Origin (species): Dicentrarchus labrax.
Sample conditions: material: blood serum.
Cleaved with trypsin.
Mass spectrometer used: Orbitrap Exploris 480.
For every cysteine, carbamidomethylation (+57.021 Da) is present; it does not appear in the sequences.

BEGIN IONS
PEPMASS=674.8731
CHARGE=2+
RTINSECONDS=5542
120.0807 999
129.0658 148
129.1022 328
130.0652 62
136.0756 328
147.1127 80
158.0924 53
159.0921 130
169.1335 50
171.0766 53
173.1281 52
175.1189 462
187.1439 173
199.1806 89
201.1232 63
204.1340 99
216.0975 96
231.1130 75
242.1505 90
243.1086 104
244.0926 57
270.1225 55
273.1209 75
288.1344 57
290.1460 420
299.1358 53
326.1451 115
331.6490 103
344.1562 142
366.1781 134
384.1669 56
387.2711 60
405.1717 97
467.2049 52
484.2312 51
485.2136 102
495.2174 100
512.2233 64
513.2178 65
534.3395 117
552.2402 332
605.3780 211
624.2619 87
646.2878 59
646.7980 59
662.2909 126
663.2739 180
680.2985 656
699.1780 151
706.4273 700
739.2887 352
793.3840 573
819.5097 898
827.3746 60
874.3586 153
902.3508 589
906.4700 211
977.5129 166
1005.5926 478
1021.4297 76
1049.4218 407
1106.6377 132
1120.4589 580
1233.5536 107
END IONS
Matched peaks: imm(F) = 120.0807, y7 = 819.5097, y6 = 706.4273, y8 = 1005.5926, y1 = 175.1189, y5 = 605.3780, b2 = 129.0658, b4 = 344.1562, y9 = 1106.6377, imm(W) = 159.0921, y4 = 534.3395, b4-H2O = 326.1451, b3 = 243.1086, internal GNT = 273.1209, b5-H2O = 512.2233, y3 = 387.2711, y1-NH3 = 158.0924
Putative peptide: AGNTWLTAFVLR
Chance of being right: 0.99
Other possibilities: none found
Formula: C63H97N17O16
Calculated monoisotopic mass: 1347.7299 Da
Intensity explained: 38%
Backbone bonds with an ion: 9 of 11
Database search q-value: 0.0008
Neutral mass: 1347.732 Da
Cleavage: one end was not made by the enzyme